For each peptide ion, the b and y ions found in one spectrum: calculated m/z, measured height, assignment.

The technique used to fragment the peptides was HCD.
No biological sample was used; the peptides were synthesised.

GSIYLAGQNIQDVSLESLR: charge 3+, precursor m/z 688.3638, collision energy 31
<peaks>
	145.061 | 8 b2+
	175.119 | 56 y1+
	258.145 | 28 b3+
	288.203 | 3 y2+
	352.701 | 2 y6++
	375.235 | 21 y3+
	421.208 | 8 b4+
	504.278 | 31 y4+
	523.777 | 1 y9++
	534.292 | 4 b5+
	580.320 | 3 y10++
	605.329 | 7 b6+
	617.362 | 18 y5+
	701.370 | 2 y12++
	704.394 | 100 y6+
	790.409 | 5 b8+
	821.942 | 4 y15++
	904.452 | 3 b9+
	918.489 | 52 y8+
	1003.531 | 2 y18++
	1017.536 | 5 b10+
	1046.548 | 46 y9+
	1159.632 | 3 y10+
	1273.675 | 6 y11+
	1359.690 | 1 b13+
	1401.733 | 1 y12+
</peaks>

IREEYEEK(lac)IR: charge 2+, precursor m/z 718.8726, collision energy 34
<peaks>
	175.119 | 100 y1+
	270.192 | 19 b2+
	288.203 | 14 y2+
	399.235 | 7 b3+
	488.319 | 39 y3+
	528.278 | 21 b4+
	575.275 | 4 b8++
	617.362 | 40 y4+
	662.331 | 12 y9++
	691.341 | 9 b5+
	746.404 | 16 y5+
	820.384 | 30 b6+
	909.468 | 46 y6+
	949.426 | 53 b7+
	1038.510 | 25 y7+
	1149.542 | 66 b8+
	1167.553 | 98 y8+
	1262.626 | 28 b9+
</peaks>

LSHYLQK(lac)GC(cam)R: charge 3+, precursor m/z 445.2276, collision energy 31
<peaks>
	175.119 | 100 y1+
	201.123 | 15 b2+
	251.126 | 4 b4++
	307.668 | 5 b5++
	338.182 | 72 b3+
	360.677 | 1 y5++
	371.698 | 4 b6++
	392.171 | 45 y3+
	471.756 | 8 b7++
	498.750 | 6 y7++
	501.246 | 84 b4+
	614.330 | 53 b5+
	720.346 | 1 y5+
	742.388 | 50 b6+
	833.430 | 1 y6+
</peaks>

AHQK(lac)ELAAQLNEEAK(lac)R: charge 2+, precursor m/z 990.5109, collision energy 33
<peaks>
	175.119 | 27 y1+
	209.103 | 100 b2+
	337.162 | 53 b3+
	446.272 | 21 y3+
	537.278 | 27 b4+
	575.315 | 20 y4+
	666.321 | 38 b5+
	779.405 | 21 b6+
	818.400 | 25 y6+
	850.442 | 21 b7+
	921.479 | 15 b8+
	931.484 | 33 y7+
	954.992 | 17 y15++
	1059.543 | 45 y8+
	1130.580 | 83 y9+
	1201.617 | 81 y10+
	1314.701 | 65 y11+
	1443.744 | 68 y12+
	1643.860 | 67 y13+
	1771.918 | 23 y14+
</peaks>

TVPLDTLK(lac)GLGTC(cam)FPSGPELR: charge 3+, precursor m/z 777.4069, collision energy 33
<peaks>
	175.119 | 16 y1+
	201.123 | 7 b2+
	257.653 | 7 y4++
	286.164 | 1 y5++
	288.203 | 24 y2+
	298.176 | 1 b3+
	417.246 | 3 y3+
	514.298 | 23 y4+
	526.287 | 2 b5+
	555.824 | 2 b10++
	571.320 | 100 y5+
	788.408 | 1 b14++
	902.473 | 1 y8+
	940.535 | 2 b8+
	1017.022 | 21 y18++
	1110.641 | 1 b10+
</peaks>

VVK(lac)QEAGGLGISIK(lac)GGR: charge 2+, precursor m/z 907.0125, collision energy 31
<peaks>
	175.119 | 100 y1+
	199.144 | 28 b2+
	232.140 | 60 y2+
	289.162 | 26 y3+
	399.260 | 33 b3+
	430.253 | 1 y8++
	489.278 | 18 y4+
	602.362 | 5 y5+
	656.361 | 1 b5+
	727.398 | 10 b6+
	857.478 | 3 y16++
	859.500 | 21 y8+
	1029.605 | 2 y10+
	1086.627 | 29 y11+
	1124.631 | 2 b11+
	1157.664 | 22 y12+
	1286.706 | 10 y13+
	1414.765 | 14 y14+
</peaks>

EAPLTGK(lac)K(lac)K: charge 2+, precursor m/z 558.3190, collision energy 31
<peaks>
	147.113 | 32 y1+
	201.087 | 15 b2+
	298.140 | 7 b3+
	347.229 | 52 y2+
	353.211 | 8 y5++
	409.753 | 1 y6++
	411.224 | 4 b4+
	458.279 | 100 y7++
	493.798 | 4 y8++
	547.345 | 8 y3+
	604.366 | 26 y4+
	705.414 | 62 y5+
	818.498 | 15 y6+
	915.551 | 32 y7+
	969.525 | 1 b8+
	986.588 | 1 y8+
</peaks>

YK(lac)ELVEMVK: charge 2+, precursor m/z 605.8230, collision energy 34
<peaks>
	147.113 | 68 y1+
	246.181 | 24 y2+
	364.187 | 61 b2+
	377.222 | 33 y3+
	493.229 | 34 b3+
	506.264 | 36 y4+
	524.291 | 11 y8++
	605.333 | 20 y5+
	606.313 | 47 b4+
	705.382 | 8 b5+
	718.417 | 32 y6+
	834.424 | 7 b6+
	847.459 | 100 y7+
	1047.575 | 24 y8+
</peaks>

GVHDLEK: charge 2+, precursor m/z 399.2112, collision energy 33
<peaks>
	147.113 | 84 y1+
	157.097 | 16 b2+
	276.155 | 100 y2+
	294.156 | 84 b3+
	321.166 | 99 y5++
	504.266 | 66 y4+
	522.267 | 22 b5+
	641.325 | 53 y5+
</peaks>

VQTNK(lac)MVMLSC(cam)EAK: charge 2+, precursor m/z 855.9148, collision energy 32
<peaks>
	147.113 | 88 y1+
	218.150 | 29 y2+
	228.134 | 87 b2+
	329.182 | 100 b3+
	419.694 | 3 y7++
	443.225 | 12 b4+
	507.223 | 2 y4+
	594.255 | 11 y5+
	643.341 | 23 b5+
	873.450 | 17 b7+
	1204.606 | 2 b10+
	1493.680 | 2 b12+
</peaks>

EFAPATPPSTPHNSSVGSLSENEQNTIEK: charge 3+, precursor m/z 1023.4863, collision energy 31
<peaks>
	147.113 | 8 y1+
	276.155 | 6 y2+
	277.118 | 24 b2+
	348.155 | 5 b3+
	389.239 | 2 y3+
	445.208 | 4 b4+
	488.241 | 2 y8++
	490.287 | 3 y4+
	516.245 | 5 b5+
	596.278 | 2 y10++
	604.330 | 5 y5+
	617.293 | 17 b6+
	617.299 | 17 b12++
	696.336 | 1 y12++
	717.836 | 2 b14++
	724.847 | 1 y13++
	732.389 | 1 y6+
	811.398 | 1 b8+
	839.397 | 2 b17++
	861.431 | 1 y7+
	975.474 | 14 y8+
	1035.490 | 2 y19++
	1086.014 | 4 y20++
	1104.514 | 6 b22++
	1104.517 | 6 y9+
	1129.530 | 4 y21++
	1169.035 | 1 b23++
	1178.057 | 10 y22++
	1191.549 | 16 y10+
	1226.583 | 100 y23++
	1277.107 | 15 y24++
	1304.633 | 11 y11+
	1312.625 | 5 y25++
	1340.610 | 1 b26++
	1361.152 | 10 y26++
	1396.670 | 1 y27++
	1397.152 | 1 b27++
	1448.686 | 5 y13+
	1547.755 | 1 y14+
	1721.819 | 1 y16+
	1835.862 | 1 y17+
</peaks>